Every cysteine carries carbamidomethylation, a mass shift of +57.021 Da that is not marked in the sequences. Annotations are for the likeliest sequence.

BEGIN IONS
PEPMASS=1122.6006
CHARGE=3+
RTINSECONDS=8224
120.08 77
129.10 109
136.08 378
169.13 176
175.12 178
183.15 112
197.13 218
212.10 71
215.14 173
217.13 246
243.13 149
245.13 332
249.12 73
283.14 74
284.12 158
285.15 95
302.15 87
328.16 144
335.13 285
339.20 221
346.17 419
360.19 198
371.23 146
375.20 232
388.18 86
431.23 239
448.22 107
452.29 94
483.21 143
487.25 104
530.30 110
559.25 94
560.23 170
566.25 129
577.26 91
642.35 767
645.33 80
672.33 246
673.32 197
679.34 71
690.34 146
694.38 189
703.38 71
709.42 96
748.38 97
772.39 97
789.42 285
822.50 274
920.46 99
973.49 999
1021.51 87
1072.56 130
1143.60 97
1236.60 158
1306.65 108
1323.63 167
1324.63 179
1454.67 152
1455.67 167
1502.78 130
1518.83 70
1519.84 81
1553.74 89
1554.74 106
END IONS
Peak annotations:
- y7, 748.38
- y9, 973.49
- y9²⁺, 487.25
- y10, 1072.56
- y11, 1143.60
- y12, 1306.65
- y14, 1502.78
- b3, 371.23
- b6, 709.42
- b7, 822.50
- b13²⁺, 703.38
- y1-H2O, 129.10
- b13-H2O²⁺, 694.38
- int PAD, 284.12
- int PFT-H2O, 328.16
- int PIQ, 339.20
- int PFT, 346.17
- int PVY, 360.19
- int PVYA, 431.23
- int PIQL, 452.29
- int PADAQ, 483.21
- int PVYAV, 530.30
- immonium F, 120.08
- immonium Y, 136.08
Candidate: KLEPIQLPADAQTLPFTPVYAVPQSGENTLK
Conf.: fairly confident, 90%
Modifications: none | Calculated mass: 3364.7919 Da | Bonds covered: 10 of 30 | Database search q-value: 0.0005 | Order not shown by the fragments: K1-E3, P4-Q6, P8-T13, L14-T17, P18-V19, P23-Q24, S25-K31

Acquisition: Digestion of the proteins employed trypsin. Fragment spectra were generated by HCD and measured on Q Exactive.